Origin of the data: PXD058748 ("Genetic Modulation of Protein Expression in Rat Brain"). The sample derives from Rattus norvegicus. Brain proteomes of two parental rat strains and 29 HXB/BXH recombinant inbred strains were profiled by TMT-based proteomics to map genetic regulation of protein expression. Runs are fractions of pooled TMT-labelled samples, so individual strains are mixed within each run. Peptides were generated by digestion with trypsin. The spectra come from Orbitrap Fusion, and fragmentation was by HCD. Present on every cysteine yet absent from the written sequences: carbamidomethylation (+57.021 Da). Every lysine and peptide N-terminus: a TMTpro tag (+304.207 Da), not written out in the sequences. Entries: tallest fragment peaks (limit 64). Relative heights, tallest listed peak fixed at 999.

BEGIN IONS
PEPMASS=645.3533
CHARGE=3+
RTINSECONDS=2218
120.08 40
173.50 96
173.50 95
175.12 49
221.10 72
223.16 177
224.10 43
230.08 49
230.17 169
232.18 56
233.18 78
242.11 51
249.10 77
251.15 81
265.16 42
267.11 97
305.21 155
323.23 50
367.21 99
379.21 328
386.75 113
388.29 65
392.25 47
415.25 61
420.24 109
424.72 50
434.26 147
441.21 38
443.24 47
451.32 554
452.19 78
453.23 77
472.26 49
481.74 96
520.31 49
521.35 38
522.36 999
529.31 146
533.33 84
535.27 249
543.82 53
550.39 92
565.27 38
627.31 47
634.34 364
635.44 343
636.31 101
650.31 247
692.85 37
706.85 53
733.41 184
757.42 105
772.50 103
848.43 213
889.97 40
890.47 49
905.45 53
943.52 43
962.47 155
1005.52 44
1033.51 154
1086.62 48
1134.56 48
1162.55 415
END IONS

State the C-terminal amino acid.
It is lysine (K).

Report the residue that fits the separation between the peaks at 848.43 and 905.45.
The match is glycine (G): gap 57.02, residue mass 57.02.

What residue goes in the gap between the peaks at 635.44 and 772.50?
The gap comes to 137.06. The residue that fits is histidine (H), residue mass 137.06.

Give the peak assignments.
223.16 (int(HI-CO)) | 230.08 (int(DGG)) | 249.10 (int(EH-H2O)) | 251.15 (int(HI)) | 267.11 (int(EH)) | 305.21 (intact tag) | 386.75 (y4++) | 392.25 (a1+) | 420.24 (b1+) | 451.32 (y1+) | 522.36 (y2+) | 535.27 (b2+) | 543.82 (y8++) | 634.34 (b3+) | 635.44 (y3+) | 650.31 (b10++) | 706.85 (b11++) | 733.41 (b4+) | 772.50 (y4+) | 848.43 (b5+) | 905.45 (b6+) | 962.47 (b7+) | 1005.52 (a8+) | 1033.51 (b8+) | 1086.62 (y8+) | 1134.56 (a9+) | 1162.55 (b9+)

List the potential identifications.
DDVVDGGAEHIAK (99%)

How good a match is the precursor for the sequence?
Since the calculated m/z is 645.3540, the error works out to -1.1 ppm.

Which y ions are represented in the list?
y1, y2, y3, y4 and y8.